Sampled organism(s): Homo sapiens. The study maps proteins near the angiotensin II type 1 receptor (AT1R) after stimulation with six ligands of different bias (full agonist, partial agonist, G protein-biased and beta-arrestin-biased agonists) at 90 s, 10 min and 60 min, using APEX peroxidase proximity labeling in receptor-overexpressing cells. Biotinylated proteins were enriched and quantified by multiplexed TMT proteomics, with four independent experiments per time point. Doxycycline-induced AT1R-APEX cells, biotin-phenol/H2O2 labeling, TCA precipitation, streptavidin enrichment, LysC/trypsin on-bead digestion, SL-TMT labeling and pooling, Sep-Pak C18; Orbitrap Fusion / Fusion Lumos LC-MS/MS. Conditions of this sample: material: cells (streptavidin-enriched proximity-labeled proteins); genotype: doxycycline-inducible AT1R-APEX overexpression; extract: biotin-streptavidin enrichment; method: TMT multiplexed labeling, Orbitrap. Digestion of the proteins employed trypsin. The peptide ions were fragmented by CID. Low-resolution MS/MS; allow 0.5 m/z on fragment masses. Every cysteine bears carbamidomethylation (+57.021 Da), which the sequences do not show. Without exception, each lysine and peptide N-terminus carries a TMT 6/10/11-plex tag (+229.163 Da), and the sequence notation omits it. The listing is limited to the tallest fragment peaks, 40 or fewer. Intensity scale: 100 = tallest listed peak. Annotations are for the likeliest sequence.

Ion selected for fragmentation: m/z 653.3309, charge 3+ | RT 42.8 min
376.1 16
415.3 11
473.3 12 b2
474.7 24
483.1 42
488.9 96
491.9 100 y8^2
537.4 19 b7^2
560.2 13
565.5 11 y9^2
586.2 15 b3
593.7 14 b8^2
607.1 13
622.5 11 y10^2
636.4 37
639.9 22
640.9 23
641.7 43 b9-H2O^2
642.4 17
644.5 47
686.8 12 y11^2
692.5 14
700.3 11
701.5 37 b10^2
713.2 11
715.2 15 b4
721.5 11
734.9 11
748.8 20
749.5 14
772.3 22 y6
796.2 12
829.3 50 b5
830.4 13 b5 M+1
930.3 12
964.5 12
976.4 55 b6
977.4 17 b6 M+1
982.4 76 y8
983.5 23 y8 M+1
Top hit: NELENFPLNTIQHC (80%)